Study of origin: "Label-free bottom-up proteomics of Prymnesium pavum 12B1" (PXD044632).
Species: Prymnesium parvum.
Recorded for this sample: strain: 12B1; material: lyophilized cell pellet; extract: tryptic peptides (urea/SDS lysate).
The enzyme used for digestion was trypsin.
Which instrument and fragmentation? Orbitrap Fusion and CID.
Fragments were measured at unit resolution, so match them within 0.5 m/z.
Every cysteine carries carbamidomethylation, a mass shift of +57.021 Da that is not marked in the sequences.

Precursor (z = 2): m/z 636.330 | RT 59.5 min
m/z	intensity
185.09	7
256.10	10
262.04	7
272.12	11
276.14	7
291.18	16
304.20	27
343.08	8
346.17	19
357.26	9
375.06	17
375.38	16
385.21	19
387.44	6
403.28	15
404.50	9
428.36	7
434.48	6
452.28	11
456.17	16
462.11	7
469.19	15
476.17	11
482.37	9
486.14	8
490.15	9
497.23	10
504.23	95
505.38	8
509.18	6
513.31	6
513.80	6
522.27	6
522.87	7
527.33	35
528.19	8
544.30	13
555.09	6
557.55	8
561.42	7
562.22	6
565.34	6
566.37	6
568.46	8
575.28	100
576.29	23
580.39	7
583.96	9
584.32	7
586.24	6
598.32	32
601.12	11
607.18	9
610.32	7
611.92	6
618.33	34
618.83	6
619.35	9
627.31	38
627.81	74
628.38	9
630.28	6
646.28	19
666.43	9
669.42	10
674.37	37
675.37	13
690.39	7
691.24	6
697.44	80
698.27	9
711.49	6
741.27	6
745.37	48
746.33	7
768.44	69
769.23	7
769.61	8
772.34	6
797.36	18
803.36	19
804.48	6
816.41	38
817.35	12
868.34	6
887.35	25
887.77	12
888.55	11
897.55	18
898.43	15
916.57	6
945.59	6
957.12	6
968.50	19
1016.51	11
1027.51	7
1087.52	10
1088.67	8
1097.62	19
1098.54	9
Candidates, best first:
- LAAEAAAVAEAER - confident
Formula: C53H90N16O20
Theoretical neutral mass: 1270.6517 Da
Share of listed intensity explained: 60%
Bonds covered: 11 of 12
Taxon: Prymnesium parvum
Observed mass: 1270.645 Da
Ions assigned:
304.20,y2+ +ER
375.06,y3+ +A
504.23,y4+ +E
575.28,y5+ +A
674.37,y6+ +V
745.37,y7+ +A
816.41,y8+ +A
887.35,y9+ +A
1016.51,y10+ +E
1087.52,y11+ +A
544.30,y11++
185.09,b2+ +LA
256.10,b3+ +A
385.21,b4+ +E
456.17,b5+ +A
527.33,b6+ +A
598.32,b7+ +A
697.44,b8+ +V
768.44,b9+ +A
897.55,b10+ +E
968.50,b11+ +A
1097.62,b12+ +E
580.39,b7-H2O+
357.26,a4+
669.42,a8+
627.81,parent-H2O++
505.38,y4+ 13C
528.19,b6+ 13C
576.29,y5+ 13C
675.37,y6+ 13C
698.27,b8+ 13C
746.33,y7+ 13C
817.35,y8+ 13C
1088.67,y11+ 13C
1098.54,b12+ 13C